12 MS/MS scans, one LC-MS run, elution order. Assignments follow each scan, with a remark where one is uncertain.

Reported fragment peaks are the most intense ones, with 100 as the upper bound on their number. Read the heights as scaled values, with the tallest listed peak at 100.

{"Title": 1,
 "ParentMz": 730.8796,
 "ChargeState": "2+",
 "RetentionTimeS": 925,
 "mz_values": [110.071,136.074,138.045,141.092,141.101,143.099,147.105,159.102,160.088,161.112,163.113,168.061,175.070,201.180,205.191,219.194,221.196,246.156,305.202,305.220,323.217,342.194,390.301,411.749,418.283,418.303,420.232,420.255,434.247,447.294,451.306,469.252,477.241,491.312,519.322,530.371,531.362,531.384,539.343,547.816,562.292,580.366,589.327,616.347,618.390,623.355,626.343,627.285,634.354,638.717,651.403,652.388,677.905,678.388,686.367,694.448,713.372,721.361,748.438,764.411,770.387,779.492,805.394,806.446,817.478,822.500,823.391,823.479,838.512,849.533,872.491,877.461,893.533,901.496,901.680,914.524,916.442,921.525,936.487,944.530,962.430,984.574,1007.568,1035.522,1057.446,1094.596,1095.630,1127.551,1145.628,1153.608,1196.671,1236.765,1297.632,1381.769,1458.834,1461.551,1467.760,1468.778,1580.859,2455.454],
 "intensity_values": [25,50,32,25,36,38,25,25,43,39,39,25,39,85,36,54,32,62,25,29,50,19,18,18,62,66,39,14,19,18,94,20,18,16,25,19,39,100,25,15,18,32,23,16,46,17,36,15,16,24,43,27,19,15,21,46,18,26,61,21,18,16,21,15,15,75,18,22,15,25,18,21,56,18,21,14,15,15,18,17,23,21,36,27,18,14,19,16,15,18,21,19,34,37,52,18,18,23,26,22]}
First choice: (+304.21)-LIYQANSSSSS (0.75)
Peak annotations:
m/z 136.074: immonium Y
m/z 175.070: y2-H2O
m/z 390.301: a1
m/z 418.303: b1
m/z 531.384: b2
m/z 694.448: b3
m/z 822.500: b4
m/z 893.533: b5
m/z 1007.568: b6
m/z 1094.596: b7

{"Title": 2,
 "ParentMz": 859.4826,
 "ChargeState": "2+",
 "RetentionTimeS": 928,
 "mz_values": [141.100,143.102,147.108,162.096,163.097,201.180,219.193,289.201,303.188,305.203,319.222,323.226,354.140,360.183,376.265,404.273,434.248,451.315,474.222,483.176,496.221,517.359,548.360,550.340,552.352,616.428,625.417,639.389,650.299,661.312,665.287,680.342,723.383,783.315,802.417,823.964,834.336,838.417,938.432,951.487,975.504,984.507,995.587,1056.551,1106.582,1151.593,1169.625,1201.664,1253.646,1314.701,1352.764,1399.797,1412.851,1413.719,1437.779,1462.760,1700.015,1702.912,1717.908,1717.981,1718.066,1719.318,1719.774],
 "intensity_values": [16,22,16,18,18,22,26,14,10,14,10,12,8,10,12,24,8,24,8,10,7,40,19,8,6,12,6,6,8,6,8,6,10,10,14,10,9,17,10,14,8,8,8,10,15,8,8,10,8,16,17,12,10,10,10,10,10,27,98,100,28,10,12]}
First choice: none found

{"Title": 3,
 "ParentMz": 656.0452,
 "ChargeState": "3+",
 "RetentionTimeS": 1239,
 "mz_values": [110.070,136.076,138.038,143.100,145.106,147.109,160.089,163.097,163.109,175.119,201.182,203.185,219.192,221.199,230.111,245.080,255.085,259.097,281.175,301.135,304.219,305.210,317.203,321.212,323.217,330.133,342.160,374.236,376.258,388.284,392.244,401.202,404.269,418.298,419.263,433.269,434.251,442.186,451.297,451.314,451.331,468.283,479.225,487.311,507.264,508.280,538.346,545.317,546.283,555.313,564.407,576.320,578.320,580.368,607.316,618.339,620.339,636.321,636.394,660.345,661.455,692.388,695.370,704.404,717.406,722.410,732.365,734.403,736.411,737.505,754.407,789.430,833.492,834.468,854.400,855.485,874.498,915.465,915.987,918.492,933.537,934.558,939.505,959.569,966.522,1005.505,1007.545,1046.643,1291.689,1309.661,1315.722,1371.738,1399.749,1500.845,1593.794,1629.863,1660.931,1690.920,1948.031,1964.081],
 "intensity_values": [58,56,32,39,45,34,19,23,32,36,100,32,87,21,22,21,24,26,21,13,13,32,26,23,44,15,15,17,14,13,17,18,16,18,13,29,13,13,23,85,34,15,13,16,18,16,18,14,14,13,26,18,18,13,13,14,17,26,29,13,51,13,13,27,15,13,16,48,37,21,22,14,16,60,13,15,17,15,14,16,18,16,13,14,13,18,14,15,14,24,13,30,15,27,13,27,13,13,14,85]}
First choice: unknown

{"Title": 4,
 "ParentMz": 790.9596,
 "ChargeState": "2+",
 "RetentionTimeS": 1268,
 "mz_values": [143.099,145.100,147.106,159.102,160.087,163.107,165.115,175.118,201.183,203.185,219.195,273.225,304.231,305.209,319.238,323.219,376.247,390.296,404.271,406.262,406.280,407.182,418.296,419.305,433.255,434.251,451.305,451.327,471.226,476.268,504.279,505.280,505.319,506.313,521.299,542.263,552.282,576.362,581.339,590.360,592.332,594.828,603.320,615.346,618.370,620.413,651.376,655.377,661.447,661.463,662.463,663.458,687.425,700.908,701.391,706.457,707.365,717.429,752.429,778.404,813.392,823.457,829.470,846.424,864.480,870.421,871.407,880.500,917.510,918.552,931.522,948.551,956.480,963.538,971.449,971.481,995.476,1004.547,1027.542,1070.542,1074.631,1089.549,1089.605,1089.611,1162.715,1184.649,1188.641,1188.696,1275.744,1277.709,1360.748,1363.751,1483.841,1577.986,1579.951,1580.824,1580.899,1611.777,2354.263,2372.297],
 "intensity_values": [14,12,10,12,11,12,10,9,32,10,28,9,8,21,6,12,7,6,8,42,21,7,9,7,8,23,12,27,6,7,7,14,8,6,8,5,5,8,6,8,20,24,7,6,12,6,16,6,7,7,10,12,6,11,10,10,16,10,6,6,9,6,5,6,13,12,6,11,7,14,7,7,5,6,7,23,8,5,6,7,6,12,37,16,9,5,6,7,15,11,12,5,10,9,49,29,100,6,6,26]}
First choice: none found

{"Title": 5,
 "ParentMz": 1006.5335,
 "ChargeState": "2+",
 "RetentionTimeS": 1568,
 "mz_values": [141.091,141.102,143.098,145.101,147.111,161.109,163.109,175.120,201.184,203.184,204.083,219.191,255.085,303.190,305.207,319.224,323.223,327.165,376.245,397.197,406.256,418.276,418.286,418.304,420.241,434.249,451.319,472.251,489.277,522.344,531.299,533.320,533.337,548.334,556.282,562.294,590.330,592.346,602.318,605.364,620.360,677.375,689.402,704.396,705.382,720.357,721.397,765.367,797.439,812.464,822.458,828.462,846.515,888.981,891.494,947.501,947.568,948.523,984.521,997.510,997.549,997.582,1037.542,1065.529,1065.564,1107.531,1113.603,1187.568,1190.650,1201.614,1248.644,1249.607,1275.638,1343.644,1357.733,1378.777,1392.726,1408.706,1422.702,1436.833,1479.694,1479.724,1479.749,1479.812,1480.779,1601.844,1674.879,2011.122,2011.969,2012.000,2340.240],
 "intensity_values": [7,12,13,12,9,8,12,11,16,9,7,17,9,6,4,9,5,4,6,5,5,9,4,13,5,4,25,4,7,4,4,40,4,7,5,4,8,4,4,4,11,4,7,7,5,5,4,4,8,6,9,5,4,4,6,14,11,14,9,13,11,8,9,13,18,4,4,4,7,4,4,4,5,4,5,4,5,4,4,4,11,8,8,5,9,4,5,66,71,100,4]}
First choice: (+304.21)-LDSTTNEPLFTNVTR (0.90)
Mods: an iTRAQ 8-plex tag on the N-terminus; Error: -0.2 ppm; Explained intensity: 18%
Peak annotations:
m/z 175.120: y1
m/z 418.304: b1
m/z 472.251: y4-NH3
m/z 489.277: y4
m/z 533.320: b2
m/z 590.330: y5
m/z 620.360: b3
m/z 720.357: y6-NH3
m/z 721.397: b4
m/z 822.458: b5
m/z 997.510: parent-H2O²⁺
m/z 1037.542: a7
m/z 1065.529: b7
m/z 1392.726: y12
m/z 1479.749: y13

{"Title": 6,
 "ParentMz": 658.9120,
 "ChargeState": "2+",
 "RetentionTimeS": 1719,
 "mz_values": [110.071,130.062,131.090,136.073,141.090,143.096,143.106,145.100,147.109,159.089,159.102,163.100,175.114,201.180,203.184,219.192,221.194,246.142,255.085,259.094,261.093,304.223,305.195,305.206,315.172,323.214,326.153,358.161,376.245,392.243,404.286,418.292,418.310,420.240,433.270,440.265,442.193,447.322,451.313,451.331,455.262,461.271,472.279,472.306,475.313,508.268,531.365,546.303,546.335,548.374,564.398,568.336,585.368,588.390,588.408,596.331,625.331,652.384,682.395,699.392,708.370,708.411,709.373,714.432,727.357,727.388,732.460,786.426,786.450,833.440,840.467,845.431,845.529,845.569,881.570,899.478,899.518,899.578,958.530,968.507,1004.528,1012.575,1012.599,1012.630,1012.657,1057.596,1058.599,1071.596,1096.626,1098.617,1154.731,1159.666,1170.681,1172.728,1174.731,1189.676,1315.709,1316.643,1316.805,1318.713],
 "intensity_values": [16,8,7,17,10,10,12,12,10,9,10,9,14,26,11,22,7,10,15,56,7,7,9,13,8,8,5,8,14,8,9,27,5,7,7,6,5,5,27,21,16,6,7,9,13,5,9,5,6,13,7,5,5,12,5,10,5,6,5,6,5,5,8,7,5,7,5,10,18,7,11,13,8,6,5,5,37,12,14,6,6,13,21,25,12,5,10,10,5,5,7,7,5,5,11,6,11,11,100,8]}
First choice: (+304.21)-LLSNIPISR (0.45)
Peak annotations:
m/z 175.114: y1
m/z 418.292: b1
m/z 455.262: y4-NH3
m/z 472.279: y4
m/z 531.365: b2
m/z 568.336: y5-NH3
m/z 585.368: y5
m/z 682.395: y6-NH3
m/z 714.432: b4-H2O
m/z 732.460: b4
m/z 786.450: y7
m/z 845.529: b5
m/z 899.518: y8
m/z 1316.805: parent

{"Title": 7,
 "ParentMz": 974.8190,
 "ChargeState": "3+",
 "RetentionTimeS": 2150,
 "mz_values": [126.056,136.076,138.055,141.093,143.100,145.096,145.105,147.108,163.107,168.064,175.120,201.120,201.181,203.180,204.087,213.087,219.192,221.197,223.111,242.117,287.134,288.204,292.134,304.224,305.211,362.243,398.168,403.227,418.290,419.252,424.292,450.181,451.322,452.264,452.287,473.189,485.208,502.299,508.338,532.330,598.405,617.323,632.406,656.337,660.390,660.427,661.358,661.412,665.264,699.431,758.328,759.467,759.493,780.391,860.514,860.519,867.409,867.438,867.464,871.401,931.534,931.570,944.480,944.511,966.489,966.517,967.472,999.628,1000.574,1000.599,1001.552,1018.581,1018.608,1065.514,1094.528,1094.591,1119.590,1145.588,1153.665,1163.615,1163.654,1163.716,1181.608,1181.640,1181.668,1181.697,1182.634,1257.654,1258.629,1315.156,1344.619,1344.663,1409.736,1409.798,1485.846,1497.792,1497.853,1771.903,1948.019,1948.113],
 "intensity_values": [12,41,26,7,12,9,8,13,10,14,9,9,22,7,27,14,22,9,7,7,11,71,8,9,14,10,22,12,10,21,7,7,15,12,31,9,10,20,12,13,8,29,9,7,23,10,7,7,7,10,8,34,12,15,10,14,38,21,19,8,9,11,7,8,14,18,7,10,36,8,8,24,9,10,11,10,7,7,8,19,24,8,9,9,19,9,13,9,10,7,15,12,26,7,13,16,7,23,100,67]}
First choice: no confident match

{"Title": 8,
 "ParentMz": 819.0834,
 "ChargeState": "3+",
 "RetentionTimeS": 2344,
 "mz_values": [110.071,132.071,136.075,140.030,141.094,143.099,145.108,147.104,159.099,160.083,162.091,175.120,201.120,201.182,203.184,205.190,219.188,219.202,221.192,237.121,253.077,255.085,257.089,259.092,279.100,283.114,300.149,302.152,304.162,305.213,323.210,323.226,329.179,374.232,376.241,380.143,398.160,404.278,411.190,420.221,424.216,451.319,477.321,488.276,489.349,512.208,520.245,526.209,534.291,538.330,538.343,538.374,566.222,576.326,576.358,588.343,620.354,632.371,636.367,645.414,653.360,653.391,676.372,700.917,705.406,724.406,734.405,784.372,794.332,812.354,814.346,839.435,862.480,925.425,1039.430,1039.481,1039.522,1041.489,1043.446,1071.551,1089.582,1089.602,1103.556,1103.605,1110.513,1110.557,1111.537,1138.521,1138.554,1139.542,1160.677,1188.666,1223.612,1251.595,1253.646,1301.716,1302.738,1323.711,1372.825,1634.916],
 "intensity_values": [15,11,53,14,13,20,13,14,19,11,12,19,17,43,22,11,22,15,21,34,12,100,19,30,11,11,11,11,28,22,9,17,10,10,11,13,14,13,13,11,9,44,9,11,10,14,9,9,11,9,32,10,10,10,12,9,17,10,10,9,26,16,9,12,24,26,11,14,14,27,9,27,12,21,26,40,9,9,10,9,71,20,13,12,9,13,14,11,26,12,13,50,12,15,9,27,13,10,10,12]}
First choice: no reliable match

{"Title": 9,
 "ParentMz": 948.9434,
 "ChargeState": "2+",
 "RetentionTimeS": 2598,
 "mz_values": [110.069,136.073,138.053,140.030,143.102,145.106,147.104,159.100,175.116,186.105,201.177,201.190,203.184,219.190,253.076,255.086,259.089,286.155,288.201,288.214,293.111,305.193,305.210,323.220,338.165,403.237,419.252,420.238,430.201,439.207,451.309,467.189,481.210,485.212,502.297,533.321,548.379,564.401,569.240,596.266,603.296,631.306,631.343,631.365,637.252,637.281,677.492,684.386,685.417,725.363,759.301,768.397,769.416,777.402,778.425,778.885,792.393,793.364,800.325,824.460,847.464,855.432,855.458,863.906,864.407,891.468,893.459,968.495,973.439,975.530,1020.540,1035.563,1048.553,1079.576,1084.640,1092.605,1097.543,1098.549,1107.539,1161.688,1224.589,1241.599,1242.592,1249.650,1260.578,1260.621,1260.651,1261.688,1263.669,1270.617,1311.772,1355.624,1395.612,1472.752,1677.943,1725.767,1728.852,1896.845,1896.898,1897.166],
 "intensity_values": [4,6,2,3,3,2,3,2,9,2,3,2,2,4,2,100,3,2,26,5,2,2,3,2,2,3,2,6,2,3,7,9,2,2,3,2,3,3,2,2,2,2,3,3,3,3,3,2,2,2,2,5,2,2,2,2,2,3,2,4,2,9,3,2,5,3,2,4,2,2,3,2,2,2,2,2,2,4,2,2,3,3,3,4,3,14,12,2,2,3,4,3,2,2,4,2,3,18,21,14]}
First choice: none found

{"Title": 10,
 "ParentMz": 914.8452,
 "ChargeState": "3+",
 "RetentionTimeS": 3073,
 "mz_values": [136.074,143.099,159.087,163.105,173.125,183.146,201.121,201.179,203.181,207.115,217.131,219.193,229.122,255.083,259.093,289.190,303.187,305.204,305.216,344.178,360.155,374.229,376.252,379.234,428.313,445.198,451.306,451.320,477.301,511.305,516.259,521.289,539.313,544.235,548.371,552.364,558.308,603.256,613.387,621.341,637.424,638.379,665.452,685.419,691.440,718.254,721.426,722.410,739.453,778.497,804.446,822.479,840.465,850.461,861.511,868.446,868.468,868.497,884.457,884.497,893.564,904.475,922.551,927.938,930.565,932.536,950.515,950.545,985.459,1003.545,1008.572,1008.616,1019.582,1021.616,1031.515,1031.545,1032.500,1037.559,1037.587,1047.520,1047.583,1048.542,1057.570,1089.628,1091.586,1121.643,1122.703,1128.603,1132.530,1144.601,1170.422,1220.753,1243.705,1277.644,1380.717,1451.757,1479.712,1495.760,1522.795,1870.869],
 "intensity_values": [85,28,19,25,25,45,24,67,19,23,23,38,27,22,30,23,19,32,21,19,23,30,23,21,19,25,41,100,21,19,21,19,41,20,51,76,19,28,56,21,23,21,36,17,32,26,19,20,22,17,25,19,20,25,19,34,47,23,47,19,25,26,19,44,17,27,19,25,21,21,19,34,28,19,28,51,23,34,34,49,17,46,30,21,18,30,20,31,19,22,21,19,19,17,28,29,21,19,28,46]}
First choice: unidentified

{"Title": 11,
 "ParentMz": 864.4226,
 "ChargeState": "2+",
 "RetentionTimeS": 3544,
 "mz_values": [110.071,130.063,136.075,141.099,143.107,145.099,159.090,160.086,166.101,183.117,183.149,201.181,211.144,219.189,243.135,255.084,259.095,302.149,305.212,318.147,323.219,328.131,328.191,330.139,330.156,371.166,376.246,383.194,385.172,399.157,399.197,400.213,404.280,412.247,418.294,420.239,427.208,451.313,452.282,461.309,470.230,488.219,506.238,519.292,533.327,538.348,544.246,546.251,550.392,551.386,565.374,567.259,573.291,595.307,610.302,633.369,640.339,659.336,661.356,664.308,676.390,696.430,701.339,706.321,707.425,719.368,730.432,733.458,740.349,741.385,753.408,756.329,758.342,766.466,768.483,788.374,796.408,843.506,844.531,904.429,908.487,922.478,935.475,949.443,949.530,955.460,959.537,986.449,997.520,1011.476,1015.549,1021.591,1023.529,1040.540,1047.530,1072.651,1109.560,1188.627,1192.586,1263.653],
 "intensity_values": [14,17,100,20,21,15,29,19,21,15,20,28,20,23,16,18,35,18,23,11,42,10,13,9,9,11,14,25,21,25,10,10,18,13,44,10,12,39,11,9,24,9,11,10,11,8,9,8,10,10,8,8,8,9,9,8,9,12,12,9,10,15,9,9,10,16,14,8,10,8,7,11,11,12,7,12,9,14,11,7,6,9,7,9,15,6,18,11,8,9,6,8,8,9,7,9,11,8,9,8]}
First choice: none found

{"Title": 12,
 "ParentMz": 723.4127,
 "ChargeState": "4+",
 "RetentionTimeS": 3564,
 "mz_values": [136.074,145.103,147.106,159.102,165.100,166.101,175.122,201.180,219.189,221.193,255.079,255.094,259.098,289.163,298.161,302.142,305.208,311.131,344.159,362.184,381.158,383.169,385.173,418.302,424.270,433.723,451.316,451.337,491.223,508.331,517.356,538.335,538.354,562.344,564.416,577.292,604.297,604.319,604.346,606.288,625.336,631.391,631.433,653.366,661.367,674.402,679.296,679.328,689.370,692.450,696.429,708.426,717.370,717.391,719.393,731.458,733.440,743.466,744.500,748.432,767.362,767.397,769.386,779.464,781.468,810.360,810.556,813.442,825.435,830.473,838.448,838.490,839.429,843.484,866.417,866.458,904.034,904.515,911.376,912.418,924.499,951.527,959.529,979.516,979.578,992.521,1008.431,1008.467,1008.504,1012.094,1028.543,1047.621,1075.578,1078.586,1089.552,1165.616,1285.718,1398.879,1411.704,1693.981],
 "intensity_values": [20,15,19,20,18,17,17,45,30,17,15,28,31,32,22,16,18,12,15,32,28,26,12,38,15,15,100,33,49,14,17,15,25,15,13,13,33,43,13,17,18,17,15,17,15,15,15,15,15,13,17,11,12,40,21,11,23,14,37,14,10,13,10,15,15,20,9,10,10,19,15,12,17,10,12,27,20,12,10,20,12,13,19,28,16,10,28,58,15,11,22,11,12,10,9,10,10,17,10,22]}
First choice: (+304.21)-LVNILEGIELHTGIFSAAEQK(+304.21) (0.40) or (+304.21)-LVNILEGLELHTGIFSAAEQK(+304.21) (0.40)
The I/L forms fit the peaks equally well.
Peak annotations, taking the likeliest candidate:
m/z 418.302: b1
m/z 451.316: y1
m/z 517.356: b2
m/z 562.344: y2-NH3
m/z 708.426: y3
m/z 744.500: b4
m/z 779.464: y4
m/z 838.490: b13-H2O²⁺
m/z 904.034: b14²⁺
m/z 924.499: y14²⁺
m/z 1012.094: b16-H2O²⁺
m/z 1693.981: b13

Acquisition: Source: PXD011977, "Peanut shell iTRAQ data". Organism of origin: Arachis hypogaea. Conditions of this sample: run type: fraction series; material: shell; extract: high-pH reversed-phase peptide fraction; itraq channels: mixed treatment conditions. For digestion, trypsin was used. Spectra were acquired on TripleTOF 5600.